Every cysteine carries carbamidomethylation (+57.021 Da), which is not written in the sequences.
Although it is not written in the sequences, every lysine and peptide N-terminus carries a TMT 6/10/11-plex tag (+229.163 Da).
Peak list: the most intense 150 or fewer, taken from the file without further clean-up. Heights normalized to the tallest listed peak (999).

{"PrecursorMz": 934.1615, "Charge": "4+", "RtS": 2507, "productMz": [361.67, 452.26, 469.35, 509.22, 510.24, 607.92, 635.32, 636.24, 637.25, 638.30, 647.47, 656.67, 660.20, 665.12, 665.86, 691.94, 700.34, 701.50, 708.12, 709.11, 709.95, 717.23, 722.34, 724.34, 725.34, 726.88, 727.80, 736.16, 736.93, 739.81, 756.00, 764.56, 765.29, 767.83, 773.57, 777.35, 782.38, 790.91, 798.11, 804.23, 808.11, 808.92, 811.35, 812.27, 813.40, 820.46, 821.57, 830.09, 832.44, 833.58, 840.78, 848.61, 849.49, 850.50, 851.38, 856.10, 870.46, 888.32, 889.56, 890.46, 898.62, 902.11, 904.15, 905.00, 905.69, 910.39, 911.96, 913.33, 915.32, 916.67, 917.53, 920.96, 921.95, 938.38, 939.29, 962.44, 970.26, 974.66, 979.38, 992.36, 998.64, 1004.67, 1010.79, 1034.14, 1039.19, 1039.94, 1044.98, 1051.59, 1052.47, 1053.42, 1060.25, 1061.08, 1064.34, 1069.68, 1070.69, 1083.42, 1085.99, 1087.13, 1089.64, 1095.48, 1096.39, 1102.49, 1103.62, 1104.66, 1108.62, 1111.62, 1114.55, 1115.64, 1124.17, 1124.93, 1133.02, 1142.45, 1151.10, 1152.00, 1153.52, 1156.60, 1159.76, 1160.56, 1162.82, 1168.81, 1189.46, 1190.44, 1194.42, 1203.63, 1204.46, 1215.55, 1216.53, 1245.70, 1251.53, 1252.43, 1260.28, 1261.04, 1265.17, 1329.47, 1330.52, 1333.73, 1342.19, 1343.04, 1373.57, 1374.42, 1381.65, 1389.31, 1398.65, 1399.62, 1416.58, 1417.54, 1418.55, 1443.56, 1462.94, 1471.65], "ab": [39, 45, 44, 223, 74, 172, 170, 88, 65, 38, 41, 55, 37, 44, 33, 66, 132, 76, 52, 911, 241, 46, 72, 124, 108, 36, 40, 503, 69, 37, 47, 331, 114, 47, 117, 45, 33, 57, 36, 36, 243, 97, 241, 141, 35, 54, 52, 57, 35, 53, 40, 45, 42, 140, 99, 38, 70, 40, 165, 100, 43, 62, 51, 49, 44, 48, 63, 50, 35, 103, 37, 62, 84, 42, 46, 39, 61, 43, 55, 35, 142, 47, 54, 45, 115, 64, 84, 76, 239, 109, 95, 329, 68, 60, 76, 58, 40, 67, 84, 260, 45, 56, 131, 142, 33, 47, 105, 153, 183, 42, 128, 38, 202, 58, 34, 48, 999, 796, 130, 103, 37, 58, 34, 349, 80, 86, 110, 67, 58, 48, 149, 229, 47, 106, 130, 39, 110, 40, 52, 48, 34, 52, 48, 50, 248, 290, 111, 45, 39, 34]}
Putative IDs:
1. QGGYSQSN[+0.9840]YNSPGSGQNYSGPPSSYQSSQGGYGR - 0.55
2. QGGYSQSNYN[+0.9840]SPGSGQNYSGPPSSYQSSQGGYGR - 0.20
3. QGGYSQ[+0.9840]SNYNSPGSGQNYSGPPSSYQSSQGGYGR - 0.10
4. Q[+0.9840]GGYSQSNYNSPGSGQNYSGPPSSYQSSQGGYGR - 0.05
Protein: Interleukin enhancer-binding factor 3 (ILF3, Q12906)
Taxon: Homo sapiens
Fragment ions (first sequence):
mz,ion
452.26,y4+
509.22,y5+
510.24,y5+ 13C
635.32,b4+
636.24,b4+ 13C
722.34,b5+
724.34,y7+
736.16,y14++
764.56,y15++
808.11,y16++
811.35,y8+
812.27,y8+ 13C
832.44,b6-H2O+
850.50,b6+
851.38,b6+ 13C
889.56,y17++
1039.19,y20++
1052.47,b8+
1053.42,b8+ 13C
1102.49,y10+
1159.76,y23++
1189.46,y11+
1215.55,b9+
1260.28,y25++
1329.47,b10+
1373.57,y13+
1374.42,y13+ 13C
1416.58,b11+

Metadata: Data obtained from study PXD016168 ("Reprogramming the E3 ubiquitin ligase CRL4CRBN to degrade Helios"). This one is from Homo sapiens. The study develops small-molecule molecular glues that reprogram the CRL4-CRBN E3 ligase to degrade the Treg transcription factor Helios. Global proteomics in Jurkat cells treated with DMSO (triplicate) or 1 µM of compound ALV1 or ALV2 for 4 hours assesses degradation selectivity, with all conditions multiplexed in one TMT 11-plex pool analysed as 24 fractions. Experimental condition: run type: fraction series; strain: Jurkat; material: cells; health: T-cell acute lymphoblastic leukemia cell line; time: 4 hours; tmt channels: vehicle (DMSO) x3, ALV1 1 µM, ALV2 1 µM; fraction: 5. Protein digestion was performed with trypsin. These are CID spectra acquired on Orbitrap Fusion Lumos. Fragment masses are of low resolution, good to about 0.5 m/z.